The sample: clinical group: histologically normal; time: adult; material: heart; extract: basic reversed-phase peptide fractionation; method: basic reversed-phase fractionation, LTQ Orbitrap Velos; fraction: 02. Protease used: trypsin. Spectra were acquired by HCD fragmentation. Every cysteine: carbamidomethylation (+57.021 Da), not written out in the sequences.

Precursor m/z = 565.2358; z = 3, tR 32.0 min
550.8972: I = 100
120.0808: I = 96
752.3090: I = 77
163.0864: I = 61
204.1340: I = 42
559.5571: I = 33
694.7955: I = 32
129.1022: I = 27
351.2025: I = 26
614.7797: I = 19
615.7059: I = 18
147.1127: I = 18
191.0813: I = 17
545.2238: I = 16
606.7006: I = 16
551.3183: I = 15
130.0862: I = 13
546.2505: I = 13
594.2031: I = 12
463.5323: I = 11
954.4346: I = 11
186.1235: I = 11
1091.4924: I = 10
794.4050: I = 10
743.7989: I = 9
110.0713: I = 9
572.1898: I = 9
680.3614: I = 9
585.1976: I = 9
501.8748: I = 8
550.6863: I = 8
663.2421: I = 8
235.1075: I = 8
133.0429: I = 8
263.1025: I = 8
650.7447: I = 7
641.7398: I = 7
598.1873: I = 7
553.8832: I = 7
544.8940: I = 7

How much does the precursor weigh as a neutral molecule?
1692.686 Da [(m/z − 1.00728) × 3].

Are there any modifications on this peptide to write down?
Yes - carbamylation on the N-terminus.

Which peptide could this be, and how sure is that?
1. [Carbamyl]-FDCHHCNESLFGK (almost certain)

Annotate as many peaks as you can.
147.11,y(1)
204.13,y(2)
351.20,y(3)
551.32,y(5)
680.36,y(6)
794.41,y(7)
954.43,y(8)
1091.49,y(9)
546.25,y(9)++
614.78,y(10)++
694.80,y(11)++
463.53,y(11)+++
752.31,y(12)++
501.87,y(12)+++
191.08,b(1)
572.19,b(8)++
615.71,b(9)++
129.10,y(1)-H2O
130.09,y(1)-NH3
186.12,y(2)-H2O
743.80,y(12)-NH3++
606.70,b(9)-H2O++
663.24,b(10)-H2O++
163.09,a(1)
559.56,precursor-NH3+++
110.07,immonium H
120.08,immonium F
133.04,immonium C(cam)